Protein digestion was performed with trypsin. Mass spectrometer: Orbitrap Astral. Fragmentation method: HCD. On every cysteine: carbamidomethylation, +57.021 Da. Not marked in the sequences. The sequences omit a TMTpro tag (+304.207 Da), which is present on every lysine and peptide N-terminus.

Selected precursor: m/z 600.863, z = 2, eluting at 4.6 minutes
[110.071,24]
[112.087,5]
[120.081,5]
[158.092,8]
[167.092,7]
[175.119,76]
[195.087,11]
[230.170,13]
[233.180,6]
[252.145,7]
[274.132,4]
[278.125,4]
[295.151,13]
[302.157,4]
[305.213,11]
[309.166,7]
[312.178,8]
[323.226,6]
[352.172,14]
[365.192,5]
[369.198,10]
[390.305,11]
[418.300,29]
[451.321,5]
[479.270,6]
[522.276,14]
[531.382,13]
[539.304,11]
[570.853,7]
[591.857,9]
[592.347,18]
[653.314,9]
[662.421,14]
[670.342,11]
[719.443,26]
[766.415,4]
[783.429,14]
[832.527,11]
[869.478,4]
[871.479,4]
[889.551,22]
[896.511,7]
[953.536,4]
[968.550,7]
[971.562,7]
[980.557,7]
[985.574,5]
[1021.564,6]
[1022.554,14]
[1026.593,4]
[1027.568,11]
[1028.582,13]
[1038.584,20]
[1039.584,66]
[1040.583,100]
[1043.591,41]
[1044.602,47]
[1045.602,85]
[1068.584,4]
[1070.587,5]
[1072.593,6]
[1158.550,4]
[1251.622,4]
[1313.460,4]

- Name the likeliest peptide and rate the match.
  1) LIMGIGHR | confident, 99%

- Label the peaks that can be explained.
  110.07 (H immonium) | 112.09 (R-NH3 immonium) | 158.09 (y1-NH3) | 175.12 (y1) | 295.15 (y2-NH3) | 305.21 (intact tag) | 312.18 (y2) | 352.17 (y3-NH3) | 365.19 (internal GIGH) | 369.20 (y3) | 390.31 (a1) | 418.30 (b1) | 522.28 (y5-NH3) | 531.38 (b2) | 539.30 (y5) | 591.86 (precursor-H2O++) | 592.35 (precursor-NH3++) | 653.31 (y6-NH3) | 662.42 (b3) | 670.34 (y6) | 719.44 (b4) | 783.43 (y7) | 832.53 (b5) | 889.55 (b6)

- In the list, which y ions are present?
  y1, y2, y3, y5, y6 and y7.

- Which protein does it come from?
  ATP-citrate synthase (ACLY, P53396), residues 969 to 976.

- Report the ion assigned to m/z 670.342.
  For m/z 670.342, the assignment is y6: the last 6 residues (MGIGHR), charge 1+.

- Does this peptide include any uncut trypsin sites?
  Zero missed sites.